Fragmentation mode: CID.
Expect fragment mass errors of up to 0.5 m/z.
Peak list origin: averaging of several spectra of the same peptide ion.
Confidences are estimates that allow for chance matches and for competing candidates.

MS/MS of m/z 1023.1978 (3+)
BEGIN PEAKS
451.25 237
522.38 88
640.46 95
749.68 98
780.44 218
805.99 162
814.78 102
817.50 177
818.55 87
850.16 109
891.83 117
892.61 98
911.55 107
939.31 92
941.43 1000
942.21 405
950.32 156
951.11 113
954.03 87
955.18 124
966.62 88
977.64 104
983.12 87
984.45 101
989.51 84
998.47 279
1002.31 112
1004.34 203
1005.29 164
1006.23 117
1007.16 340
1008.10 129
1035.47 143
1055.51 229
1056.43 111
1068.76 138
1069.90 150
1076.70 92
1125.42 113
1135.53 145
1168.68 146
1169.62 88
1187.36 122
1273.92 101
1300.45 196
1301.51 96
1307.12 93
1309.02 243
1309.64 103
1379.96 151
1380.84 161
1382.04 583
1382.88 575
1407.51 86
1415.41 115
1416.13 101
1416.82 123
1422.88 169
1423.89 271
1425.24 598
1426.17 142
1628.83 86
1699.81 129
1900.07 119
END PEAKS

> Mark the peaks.
m/z 451.25: y1+
m/z 522.38: y2+
m/z 780.44: y4+
m/z 805.99: b11-H2O++
m/z 814.78: b11++
m/z 911.55: y5+
m/z 941.43: y15++ or b14-H2O++
m/z 950.32: b14++
m/z 998.47: y6+
m/z 1007.16: b15++
m/z 1035.47: b16++
m/z 1055.51: y7+
m/z 1056.43: y7+ 13C
m/z 1135.53: b18-H2O++
m/z 1168.68: y8+
m/z 1169.62: y8+ 13C
m/z 1187.36: y19++
m/z 1273.92: b20++
m/z 1309.02: b21++
m/z 1628.83: b11+
m/z 1699.81: b12+
m/z 1900.07: b14+

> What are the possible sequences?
{"(itraq8)-DQM(ox)IDTYLNTLATVLGSMEEAK(itraq8)": "confident"}

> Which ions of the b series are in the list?
b11, b12, b14, b15, b16, b20 and b21.

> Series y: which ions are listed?
y1, y2, y4, y5, y6, y7, y8 and y19.

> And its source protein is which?
Multiple organellar RNA editing factor 9, chloroplastic (MORF9, Q9LPZ1), residues 105 to 126.

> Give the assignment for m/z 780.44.
The peak at m/z 780.44 belongs to y4+, i.e. the last 4 residues (EEAK), charge 1+.